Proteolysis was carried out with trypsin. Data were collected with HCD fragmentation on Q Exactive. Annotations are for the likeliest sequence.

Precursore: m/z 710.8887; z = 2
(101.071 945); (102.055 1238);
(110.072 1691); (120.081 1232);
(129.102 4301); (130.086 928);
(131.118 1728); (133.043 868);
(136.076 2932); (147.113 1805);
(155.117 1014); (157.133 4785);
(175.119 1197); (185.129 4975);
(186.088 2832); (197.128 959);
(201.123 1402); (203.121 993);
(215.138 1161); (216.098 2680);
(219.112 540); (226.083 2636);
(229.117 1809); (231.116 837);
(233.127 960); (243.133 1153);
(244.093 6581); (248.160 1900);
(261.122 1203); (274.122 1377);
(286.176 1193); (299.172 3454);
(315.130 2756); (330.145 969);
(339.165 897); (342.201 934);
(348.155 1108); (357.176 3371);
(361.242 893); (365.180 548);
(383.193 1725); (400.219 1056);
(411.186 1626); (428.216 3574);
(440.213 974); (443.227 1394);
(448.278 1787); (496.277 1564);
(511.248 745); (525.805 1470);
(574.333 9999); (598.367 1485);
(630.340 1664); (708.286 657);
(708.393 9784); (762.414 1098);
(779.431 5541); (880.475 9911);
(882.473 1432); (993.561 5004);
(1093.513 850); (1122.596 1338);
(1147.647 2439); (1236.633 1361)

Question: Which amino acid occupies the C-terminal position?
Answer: Lysine, symbol K.

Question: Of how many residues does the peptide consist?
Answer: 13 amino acid residues.

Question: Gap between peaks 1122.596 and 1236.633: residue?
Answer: They sit 114.037 apart, and that matches asparagine (N) (residue mass 114.043).

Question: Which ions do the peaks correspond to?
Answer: 147.113 (y1) | 248.160 (y2) | 361.242 (y3) | 448.278 (y4) | 708.393 (y6) | 779.431 (y7) | 880.475 (y8) | 993.561 (y9) | 1122.596 (y10) | 1236.633 (y11) | 185.129 (b2) | 299.172 (b3) | 428.216 (b4) | 129.102 (y1-H2O) | 130.086 (y1-NH3) | 762.414 (y7-NH3) | 411.186 (b4-NH3) | 157.133 (a2) | 400.219 (a4) | 186.088 (internal AN) | 197.128 (internal LT-H2O) | 201.123 (internal SI) | 215.138 (internal LT) | 216.098 (internal NE-CO) | 226.083 (internal NE-H2O) | 233.127 (internal PY-CO) | 243.133 (internal EL) | 244.093 (internal NE) | 261.122 (internal PY) | 286.176 (internal LTA) | 315.130 (internal ANE) | 330.145 (internal PYS-H2O) | 339.165 (internal NEL-H2O) | 348.155 (internal PYS) | 357.176 (internal NEL) | 102.055 (imm E) | 136.076 (imm Y)

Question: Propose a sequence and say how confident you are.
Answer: IANELTAPYSITK
Est. probability: 0.99
Competing matches: nothing close

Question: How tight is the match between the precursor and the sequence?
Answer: The computed m/z is 710.8877; the error is therefore +1.3 ppm.